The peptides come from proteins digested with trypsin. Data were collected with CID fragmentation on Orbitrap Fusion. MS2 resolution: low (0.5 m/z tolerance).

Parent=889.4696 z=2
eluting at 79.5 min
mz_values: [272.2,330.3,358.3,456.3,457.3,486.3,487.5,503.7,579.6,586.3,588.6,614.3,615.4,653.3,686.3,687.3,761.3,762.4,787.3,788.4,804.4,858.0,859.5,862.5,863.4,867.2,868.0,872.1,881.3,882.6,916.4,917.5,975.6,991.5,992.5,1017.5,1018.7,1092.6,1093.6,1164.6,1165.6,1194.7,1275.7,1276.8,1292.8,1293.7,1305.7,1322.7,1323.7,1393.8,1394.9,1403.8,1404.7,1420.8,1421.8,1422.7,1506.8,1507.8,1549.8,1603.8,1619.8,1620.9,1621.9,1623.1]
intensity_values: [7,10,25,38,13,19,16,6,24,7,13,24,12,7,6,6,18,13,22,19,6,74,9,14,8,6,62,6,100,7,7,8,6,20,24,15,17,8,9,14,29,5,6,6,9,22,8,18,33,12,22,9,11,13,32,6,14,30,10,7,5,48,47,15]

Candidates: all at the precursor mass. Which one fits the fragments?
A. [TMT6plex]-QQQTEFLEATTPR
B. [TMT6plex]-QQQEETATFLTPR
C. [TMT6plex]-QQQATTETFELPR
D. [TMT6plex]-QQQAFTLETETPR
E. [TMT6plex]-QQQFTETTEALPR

E
For the b and y ions, the match counts are 11 for A, 10 for B, 13 for C, 11 for D and 20 for E.

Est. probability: 99%
Annotated peaks:
- 272.2: y2+
- 330.3: a1+
- 358.3: b1+
- 456.3: y4+
- 457.3: y4+ M+1
- 486.3: b2+
- 586.3: a3+
- 614.3: b3+
- 615.4: b3+ M+1
- 686.3: y6+
- 761.3: b4+
- 787.3: y7+
- 862.5: b5+
- 863.4: b5+ M+1
- 881.3: precursor-NH3++
- 916.4: y8+
- 991.5: b6+
- 1017.5: y9+
- 1092.6: b7+
- 1164.6: y10+
- 1165.6: a8+
- 1275.7: y11-NH3+
- 1292.8: y11+
- 1305.7: b9-NH3+
- 1322.7: b9+
- 1393.8: b10+
- 1403.8: y12-NH3+
- 1420.8: y12+
- 1506.8: b11+
- 1603.8: b12+